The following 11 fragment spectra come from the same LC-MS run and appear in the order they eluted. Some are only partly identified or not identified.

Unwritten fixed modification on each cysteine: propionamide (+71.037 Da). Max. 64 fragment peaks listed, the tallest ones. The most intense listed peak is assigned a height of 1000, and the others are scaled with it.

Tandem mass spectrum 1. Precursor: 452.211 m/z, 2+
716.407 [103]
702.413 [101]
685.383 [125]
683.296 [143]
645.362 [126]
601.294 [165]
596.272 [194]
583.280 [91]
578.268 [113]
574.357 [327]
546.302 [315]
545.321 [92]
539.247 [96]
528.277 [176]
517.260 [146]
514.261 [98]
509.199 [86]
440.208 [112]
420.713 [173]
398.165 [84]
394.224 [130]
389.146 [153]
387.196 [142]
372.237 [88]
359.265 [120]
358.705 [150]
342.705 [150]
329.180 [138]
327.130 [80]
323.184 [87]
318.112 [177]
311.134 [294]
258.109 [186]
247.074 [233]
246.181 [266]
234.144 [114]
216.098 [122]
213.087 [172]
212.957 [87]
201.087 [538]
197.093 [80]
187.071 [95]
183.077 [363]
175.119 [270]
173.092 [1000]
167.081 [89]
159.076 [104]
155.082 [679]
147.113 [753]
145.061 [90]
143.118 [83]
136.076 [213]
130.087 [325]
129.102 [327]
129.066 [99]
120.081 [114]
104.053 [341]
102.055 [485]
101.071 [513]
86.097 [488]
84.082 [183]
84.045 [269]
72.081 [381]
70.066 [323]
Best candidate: unassigned
Measured neutral mass: 902.407 Da

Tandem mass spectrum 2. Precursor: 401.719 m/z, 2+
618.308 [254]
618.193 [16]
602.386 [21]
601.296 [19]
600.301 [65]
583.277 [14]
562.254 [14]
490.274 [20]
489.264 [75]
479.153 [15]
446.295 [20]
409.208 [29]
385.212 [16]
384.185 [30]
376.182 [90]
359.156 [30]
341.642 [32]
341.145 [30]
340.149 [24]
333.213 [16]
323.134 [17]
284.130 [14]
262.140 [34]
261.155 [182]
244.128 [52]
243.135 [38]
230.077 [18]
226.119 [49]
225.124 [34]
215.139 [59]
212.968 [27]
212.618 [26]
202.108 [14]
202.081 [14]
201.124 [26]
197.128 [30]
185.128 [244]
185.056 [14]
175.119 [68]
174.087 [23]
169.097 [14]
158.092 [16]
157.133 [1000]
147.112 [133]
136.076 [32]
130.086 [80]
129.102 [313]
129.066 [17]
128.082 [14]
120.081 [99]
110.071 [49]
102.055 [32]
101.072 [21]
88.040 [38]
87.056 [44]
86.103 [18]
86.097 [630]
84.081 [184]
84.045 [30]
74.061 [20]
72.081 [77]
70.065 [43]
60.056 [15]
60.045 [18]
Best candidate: AIEIDNK
Probability: 85%
Formula: C34H59N9O13
Calculated monoisotopic mass: 801.4232 Da
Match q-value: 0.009
Measured neutral mass: 801.423 Da
Labelled peaks:
618.308 [254] [y5+]
618.193 [16] [?]
602.386 [21] [?]
601.296 [19] [?]
600.301 [65] [y5-H2O+]
583.277 [14] [?]
562.254 [14] [?]
490.274 [20] [?]
489.264 [75] [y4+]
479.153 [15] [?]
446.295 [20] [?]
409.208 [29] [?]
385.212 [16] [?]
384.185 [30] [?]
376.182 [90] [y3+]
359.156 [30] [y3-NH3+]
341.642 [32] [?]
341.145 [30] [?]
340.149 [24] [?]
333.213 [16] [?]
323.134 [17] [?]
284.130 [14] [?]
262.140 [34] [?]
261.155 [182] [y2+]
244.128 [52] [y2-NH3+]
243.135 [38] [int IE]
230.077 [18] [int DN]
226.119 [49] [?]
225.124 [34] [int IE-H2O]
215.139 [59] [int IE-CO]
212.968 [27] [?]
212.618 [26] [?]
202.108 [14] [?]
202.081 [14] [int DN-CO]
201.124 [26] [?]
197.128 [30] [?]
185.128 [244] [b2+]
185.056 [14] [?]
175.119 [68] [?]
174.087 [23] [?]
169.097 [14] [?]
158.092 [16] [?]
157.133 [1000] [a2+]
147.112 [133] [y1+]
136.076 [32] [?]
130.086 [80] [y1-NH3+]
129.102 [313] [y1-H2O+]
129.066 [17] [?]
128.082 [14] [?]
120.081 [99] [?]
110.071 [49] [?]
102.055 [32] [Imm-E]
101.072 [21] [?]
88.040 [38] [Imm-D]
87.056 [44] [Imm-N]
86.103 [18] [?]
86.097 [630] [Imm-L/I]
84.081 [184] [Imm-K-NH3]
84.045 [30] [Imm-E-H2O]
74.061 [20] [?]
72.081 [77] [?]
70.065 [43] [?]
60.056 [15] [?]
60.045 [18] [?]

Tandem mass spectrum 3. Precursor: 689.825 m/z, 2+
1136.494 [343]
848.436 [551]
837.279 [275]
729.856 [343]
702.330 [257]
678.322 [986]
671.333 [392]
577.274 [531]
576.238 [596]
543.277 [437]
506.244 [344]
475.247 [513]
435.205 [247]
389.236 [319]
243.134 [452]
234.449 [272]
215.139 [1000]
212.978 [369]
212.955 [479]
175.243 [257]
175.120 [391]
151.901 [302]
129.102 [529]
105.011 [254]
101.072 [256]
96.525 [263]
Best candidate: LENCGLTAANCK
Probability: 98%
Formula: C55H95N17O20S2
Calculated monoisotopic mass: 1377.6381 Da
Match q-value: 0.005
Measured neutral mass: 1377.635 Da
Labelled peaks:
1136.494 [343] [?]
848.436 [551] [y8+]
837.279 [275] [?]
729.856 [343] [?]
702.330 [257] [?]
678.322 [986] [y6+]
671.333 [392] [?]
577.274 [531] [y5+]
576.238 [596] [?]
543.277 [437] [?]
506.244 [344] [y4+]
475.247 [513] [?]
435.205 [247] [y3+]
389.236 [319] [?]
243.134 [452] [b2+]
234.449 [272] [?]
215.139 [1000] [a2+]
212.978 [369] [?]
212.955 [479] [?]
175.243 [257] [?]
175.120 [391] [?]
151.901 [302] [?]
129.102 [529] [y1-H2O+]
105.011 [254] [?]
101.072 [256] [?]
96.525 [263] [?]

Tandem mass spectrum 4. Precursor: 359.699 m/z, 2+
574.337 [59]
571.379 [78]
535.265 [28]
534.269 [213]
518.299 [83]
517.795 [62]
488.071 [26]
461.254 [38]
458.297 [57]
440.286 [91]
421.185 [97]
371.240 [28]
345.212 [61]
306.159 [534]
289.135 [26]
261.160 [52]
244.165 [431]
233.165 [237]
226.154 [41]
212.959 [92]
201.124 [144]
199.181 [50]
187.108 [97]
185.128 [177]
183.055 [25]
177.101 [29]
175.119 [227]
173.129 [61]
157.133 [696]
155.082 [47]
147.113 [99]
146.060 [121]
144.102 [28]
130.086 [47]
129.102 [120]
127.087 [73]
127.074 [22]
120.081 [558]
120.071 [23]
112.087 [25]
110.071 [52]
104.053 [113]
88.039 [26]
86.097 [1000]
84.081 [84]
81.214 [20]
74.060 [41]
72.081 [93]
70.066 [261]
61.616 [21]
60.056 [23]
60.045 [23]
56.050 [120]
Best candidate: none found
Measured neutral mass: 717.383 Da

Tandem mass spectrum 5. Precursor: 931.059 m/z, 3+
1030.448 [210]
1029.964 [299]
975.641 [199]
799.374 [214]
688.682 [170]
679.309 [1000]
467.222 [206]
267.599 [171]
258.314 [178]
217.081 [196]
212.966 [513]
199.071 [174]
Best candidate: DTSENADGQSDENKEDYTIPDEYR
Probability: 60%
Measured neutral mass: 2790.155 Da
Labelled peaks:
1030.448 [210] [?]
1029.964 [299] [y17++]
975.641 [199] [?]
799.374 [214] [?]
688.682 [170] [?]
679.309 [1000] [y5+]
467.222 [206] [y3+]
267.599 [171] [?]
258.314 [178] [?]
217.081 [196] [b2+]
212.966 [513] [?]
199.071 [174] [b2-H2O+]

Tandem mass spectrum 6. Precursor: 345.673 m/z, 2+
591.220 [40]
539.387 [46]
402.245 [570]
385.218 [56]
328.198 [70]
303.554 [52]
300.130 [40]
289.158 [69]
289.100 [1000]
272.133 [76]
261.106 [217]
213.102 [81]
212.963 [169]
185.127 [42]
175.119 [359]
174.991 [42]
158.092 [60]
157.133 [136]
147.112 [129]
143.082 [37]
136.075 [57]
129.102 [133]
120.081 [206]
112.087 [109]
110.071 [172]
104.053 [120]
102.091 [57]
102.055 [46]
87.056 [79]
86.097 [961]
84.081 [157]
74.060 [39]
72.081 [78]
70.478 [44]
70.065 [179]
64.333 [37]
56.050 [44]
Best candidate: not identified
Measured neutral mass: 689.331 Da

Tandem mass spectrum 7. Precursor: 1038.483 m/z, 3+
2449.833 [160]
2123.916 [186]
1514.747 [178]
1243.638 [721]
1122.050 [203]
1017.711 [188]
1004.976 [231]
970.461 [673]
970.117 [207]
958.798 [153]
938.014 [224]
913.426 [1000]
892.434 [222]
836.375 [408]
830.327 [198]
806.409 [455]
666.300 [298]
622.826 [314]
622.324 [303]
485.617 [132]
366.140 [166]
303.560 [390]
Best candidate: unidentified
Measured neutral mass: 3112.427 Da

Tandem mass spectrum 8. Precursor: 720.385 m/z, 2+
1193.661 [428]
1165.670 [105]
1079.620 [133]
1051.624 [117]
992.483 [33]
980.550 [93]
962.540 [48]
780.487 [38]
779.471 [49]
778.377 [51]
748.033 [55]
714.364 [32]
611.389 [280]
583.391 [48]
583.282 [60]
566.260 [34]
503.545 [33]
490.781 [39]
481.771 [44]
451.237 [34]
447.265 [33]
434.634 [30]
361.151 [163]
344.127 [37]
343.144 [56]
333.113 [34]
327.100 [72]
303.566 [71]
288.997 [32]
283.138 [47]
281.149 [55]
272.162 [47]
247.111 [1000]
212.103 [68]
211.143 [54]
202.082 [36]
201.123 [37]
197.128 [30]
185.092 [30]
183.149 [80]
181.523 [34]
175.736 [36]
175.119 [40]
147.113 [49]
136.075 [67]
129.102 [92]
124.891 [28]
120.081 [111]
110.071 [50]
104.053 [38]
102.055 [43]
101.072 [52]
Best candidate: no reliable match
Measured neutral mass: 1438.755 Da

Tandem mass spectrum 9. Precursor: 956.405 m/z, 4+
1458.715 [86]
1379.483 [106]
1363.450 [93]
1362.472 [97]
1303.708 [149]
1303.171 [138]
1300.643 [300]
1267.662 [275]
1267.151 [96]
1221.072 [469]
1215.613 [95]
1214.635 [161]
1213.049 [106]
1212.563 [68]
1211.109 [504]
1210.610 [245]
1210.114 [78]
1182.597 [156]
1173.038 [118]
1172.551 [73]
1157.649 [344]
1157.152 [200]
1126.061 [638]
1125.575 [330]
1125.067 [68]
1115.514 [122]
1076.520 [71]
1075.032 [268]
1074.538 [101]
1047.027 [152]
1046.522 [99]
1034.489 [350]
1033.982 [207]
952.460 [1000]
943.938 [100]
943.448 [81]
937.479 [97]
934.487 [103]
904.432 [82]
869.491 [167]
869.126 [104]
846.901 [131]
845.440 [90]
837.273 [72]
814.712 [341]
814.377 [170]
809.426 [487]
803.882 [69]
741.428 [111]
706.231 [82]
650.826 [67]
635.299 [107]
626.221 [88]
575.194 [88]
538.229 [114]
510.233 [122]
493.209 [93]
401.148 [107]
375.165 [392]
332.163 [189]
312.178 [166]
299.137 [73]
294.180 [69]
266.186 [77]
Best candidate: not identified
Measured neutral mass: 3821.591 Da
Some peaks fit a peptide that may have been co-isolated: DGPMCMMDNQGGAPNYYPNSFSAPEHQPSALEHR, 4+, precursor 955.66. Ions: 312.178 y2+; 401.148 b4+; 575.194 b5+; 706.231 b6+; 809.426 y7+; 837.273 b7+; 937.479 y8+; 1074.538 y9+; 1300.643 y11+; 1379.483 b13+; 1458.715 y13+

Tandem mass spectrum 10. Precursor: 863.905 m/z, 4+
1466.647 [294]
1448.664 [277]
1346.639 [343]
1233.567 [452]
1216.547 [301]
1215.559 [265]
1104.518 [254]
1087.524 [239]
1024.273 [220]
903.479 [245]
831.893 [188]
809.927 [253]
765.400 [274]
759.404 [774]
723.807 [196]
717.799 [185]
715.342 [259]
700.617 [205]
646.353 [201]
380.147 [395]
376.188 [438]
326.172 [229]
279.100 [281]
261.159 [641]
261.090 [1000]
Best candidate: no reliable match
Measured neutral mass: 3451.591 Da

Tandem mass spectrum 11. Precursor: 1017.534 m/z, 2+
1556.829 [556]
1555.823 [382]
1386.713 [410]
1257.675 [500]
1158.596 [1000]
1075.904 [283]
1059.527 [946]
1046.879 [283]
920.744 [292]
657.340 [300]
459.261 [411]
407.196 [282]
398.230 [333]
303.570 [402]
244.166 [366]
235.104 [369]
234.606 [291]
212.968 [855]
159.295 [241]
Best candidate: unknown
Measured neutral mass: 2033.053 Da

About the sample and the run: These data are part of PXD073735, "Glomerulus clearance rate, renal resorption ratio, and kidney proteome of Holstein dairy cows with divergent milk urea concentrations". The sample is from Bos taurus. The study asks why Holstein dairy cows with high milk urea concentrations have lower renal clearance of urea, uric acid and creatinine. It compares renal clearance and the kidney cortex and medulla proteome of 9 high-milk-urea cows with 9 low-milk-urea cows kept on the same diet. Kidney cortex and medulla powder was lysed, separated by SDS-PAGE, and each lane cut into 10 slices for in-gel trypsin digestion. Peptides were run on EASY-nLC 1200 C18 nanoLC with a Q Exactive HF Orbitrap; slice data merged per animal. Experimental condition: strain: German Holstein; material: kidney cortex and medulla; medium: total mixed ration, 15% crude protein. Protease: trypsin. Measurements were performed with Q Exactive HF as the instrument.